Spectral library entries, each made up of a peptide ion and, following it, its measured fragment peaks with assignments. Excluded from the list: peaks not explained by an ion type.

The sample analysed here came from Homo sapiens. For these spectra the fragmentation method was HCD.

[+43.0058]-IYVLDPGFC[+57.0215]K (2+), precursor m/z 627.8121
-----
120.081 | 11% (imm(F))
129.102 | 46% (a1)
130.086 | 5% (y1-NH3)
136.076 | 59% (imm(Y))
147.113 | 12% (y1)
157.097 | 24% (b1)
213.087 | 3% (internal DP)
235.144 | 7% (internal YV-CO)
263.138 | 9% (internal YV)
289.133 | 6% (y2-H2O)
302.149 | 6% (b2-H2O)
307.143 | 20% (y2)
320.160 | 31% (b2)
419.229 | 6% (b3)
454.211 | 9% (y3)
462.179 | 7% (internal PGFC[+57.0215])
511.235 | 8% (y4)
608.286 | 100% (y5)
723.318 | 5% (y6)
836.402 | 5% (y7)
1098.537 | 5% (y9)
-----
Estimated confidence: 0.99

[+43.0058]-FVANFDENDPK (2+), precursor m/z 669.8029
-----
120.081 | 25% (imm(F))
129.102 | 10% (y1-H2O)
130.086 | 5% (y1-NH3)
147.113 | 12% (y1)
163.087 | 86% (a1)
171.113 | 4% (internal VA)
186.087 | 12% (internal AN)
191.081 | 99% (b1)
226.155 | 11% (y2-H2O)
234.124 | 8% (internal NF-CO)
244.165 | 100% (y2)
245.077 | 5% (internal DE)
262.118 | 8% (internal NF)
262.155 | 3% (a2)
263.102 | 3% (internal FD)
285.156 | 5% (internal VAN)
290.150 | 50% (b2)
333.155 | 4% (internal ANF)
341.109 | 3% (internal DEN-H2O)
341.182 | 4% (y3-H2O)
359.120 | 5% (internal DEN)
359.193 | 6% (y3)
361.187 | 10% (b3)
377.146 | 5% (internal NFD)
448.183 | 4% (internal ANFD)
456.207 | 4% (y4-NH3)
473.235 | 11% (y4)
474.146 | 8% (internal DEND)
506.189 | 5% (internal NFDE)
602.278 | 12% (y5)
717.304 | 14% (y6)
864.373 | 17% (y7)
961.388 | 8% (y8-NH3)
978.417 | 18% (y8)
1032.425 | 9% (y9-NH3)
1049.452 | 25% (y9)
1148.521 | 6% (y10)
-----
Estimated confidence: 0.99

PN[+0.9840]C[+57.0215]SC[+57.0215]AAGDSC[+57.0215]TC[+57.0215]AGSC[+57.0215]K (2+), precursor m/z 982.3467
-----
129.103 | 10% (y1-H2O)
133.043 | 26% (imm(C(cam)))
147.114 | 21% (y1)
213.088 | 43% (b2)
248.071 | 14% (internal C[+57.0215]S)
307.145 | 29% (y2)
345.124 | 14% (a3)
373.121 | 80% (b3)
394.176 | 9% (y3)
432.156 | 8% (a4)
442.144 | 11% (b4-H2O)
451.199 | 66% (y4)
460.153 | 25% (b4)
522.241 | 47% (y5)
602.174 | 7% (b5-H2O)
620.185 | 11% (b5)
665.231 | 7% (y6-NH3)
682.264 | 31% (y6)
691.224 | 34% (b6)
734.262 | 10% (a7)
762.254 | 33% (b7)
783.312 | 12% (y7)
819.288 | 7% (b8)
934.303 | 24% (b9)
943.336 | 11% (y8)
973.337 | 12% (p-H2O²⁺)
1030.378 | 67% (y9)
1145.398 | 13% (y10)
1184.428 | 8% (y11-H2O)
1202.427 | 100% (y11)
1273.468 | 52% (y12)
1344.489 | 39% (y13)
-----
Estimated confidence: 0.99